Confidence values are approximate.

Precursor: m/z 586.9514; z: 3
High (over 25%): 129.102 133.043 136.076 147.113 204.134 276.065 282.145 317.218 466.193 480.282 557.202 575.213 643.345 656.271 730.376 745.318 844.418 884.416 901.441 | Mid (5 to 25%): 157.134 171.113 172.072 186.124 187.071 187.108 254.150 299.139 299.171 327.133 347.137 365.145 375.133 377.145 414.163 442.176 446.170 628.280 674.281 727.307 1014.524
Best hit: EGLC[+57.0215]DVALGNSYYLGK
Match probability: 0.99
Next best: n/a
Elemental formula: C77H119N19O26S | Precursor mass error: +1.7 ppm | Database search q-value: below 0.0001
Marked peaks: 129.10 [y1-H2O]; 133.04 [immonium C(cam)]; 136.08 [immonium Y]; 147.11 [y1]; 171.11 [int(GL)]; 172.07 [int(GN)]; 186.12 [y2-H2O]; 187.07 [b2]; 187.11 [y2-NH3]; 204.13 [y2]; 276.07 [int(C[+57.0215]D)]; 282.15 [b3-H2O]; 299.14 [int(YY-CO)]; 317.22 [y3]; 327.13 [int(YY)]; 347.14 [int(NSY-H2O)]; 365.15 [int(NSY)]; 375.13 [int(C[+57.0215]DV)]; 414.16 [int(SYY)]; 442.18 [b4-H2O]; 446.17 [int(GLC[+57.0215]D)]; 480.28 [y4]; 557.20 [b5-H2O]; 575.21 [b5]; 643.35 [y5]; 656.27 [b6-H2O]; 674.28 [b6]; 727.31 [b7-H2O]; 730.38 [y6]; 745.32 [b7]; 844.42 [y7]; 884.42 [y8-NH3]; 901.44 [y8]; 1014.52 [y9]

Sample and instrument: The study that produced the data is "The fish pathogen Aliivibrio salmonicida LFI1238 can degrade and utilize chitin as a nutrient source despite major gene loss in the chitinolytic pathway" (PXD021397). Sampled organism(s): Aliivibrio salmonicida LFI1238. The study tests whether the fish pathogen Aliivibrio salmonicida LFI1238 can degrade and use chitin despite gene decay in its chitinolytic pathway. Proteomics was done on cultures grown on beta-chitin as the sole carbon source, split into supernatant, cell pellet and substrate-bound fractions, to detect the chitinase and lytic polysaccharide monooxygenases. Sample conditions: strain: LFI1238; medium: minimal medium with 1% beta-chitin as sole carbon source; time: mid-exponential phase. Protease: trypsin. Run on Q Exactive, fragmented with HCD.